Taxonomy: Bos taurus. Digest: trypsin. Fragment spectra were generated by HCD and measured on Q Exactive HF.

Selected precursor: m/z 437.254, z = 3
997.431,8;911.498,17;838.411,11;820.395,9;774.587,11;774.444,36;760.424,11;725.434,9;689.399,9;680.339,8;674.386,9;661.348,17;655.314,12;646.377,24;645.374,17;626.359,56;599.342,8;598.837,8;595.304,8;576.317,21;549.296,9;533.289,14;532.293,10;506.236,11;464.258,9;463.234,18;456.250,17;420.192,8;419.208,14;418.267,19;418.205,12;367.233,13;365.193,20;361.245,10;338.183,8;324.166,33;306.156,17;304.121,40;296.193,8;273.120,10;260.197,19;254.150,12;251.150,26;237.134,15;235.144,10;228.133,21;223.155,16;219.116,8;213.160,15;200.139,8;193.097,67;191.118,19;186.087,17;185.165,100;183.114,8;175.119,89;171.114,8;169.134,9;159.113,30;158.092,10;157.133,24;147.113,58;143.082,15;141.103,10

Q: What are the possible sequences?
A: IVSVHLQDSALK
Estimated probability: 0.99

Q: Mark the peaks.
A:
- y1, 147.11
- a2, 185.17
- b2, 213.16
- y2, 260.20
- internal-SVH-H2O, 306.16
- internal-SVH, 324.17
- y4, 418.27
- y8 2+, 456.25
- y5, 533.29
- y10 2+, 549.30
- y11 2+, 598.84
- y11 2+ iso1, 599.34
- y6, 661.35
- b7-NH3, 760.42
- y7, 774.44
- y8, 911.50

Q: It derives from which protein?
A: Holocarboxylase synthetase (HLCS, A0AAA9SJG9), residues 164 to 175 (other genes whose proteins hold it: 1).

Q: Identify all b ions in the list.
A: b2.